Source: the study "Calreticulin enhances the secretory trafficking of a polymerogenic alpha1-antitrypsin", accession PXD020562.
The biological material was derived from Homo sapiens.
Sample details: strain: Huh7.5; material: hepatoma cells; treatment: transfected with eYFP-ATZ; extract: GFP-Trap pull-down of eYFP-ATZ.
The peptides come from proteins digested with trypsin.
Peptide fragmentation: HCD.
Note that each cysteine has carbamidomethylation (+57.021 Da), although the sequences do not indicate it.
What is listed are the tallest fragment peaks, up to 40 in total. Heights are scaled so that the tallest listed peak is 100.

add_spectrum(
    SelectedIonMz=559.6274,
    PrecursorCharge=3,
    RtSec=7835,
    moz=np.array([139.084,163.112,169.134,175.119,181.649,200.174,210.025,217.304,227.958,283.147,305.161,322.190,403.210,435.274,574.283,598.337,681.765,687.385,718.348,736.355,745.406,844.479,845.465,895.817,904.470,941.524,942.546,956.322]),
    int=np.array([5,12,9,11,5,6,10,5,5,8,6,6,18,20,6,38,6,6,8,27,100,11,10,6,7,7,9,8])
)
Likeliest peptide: LDKESYPVFYLFR
Probability: 0.99
PTMs: none | Monoisotopic mass: 1675.8610 Da | Backbone bonds with an ion: 7 of 12 | Source protein: Endoplasmic reticulum resident protein 29 (ERP29, P30040) | Position in protein: 110-122 | Protein's organism: Homo sapiens
Peak identities: 175.119 -> y(1), 305.161 -> y(2)-NH3, 322.190 -> y(2), 435.274 -> y(3), 598.337 -> y(4), 718.348 -> b(6)-H2O, 736.355 -> b(6), 745.406 -> y(5), 844.479 -> y(6), 941.524 -> y(7)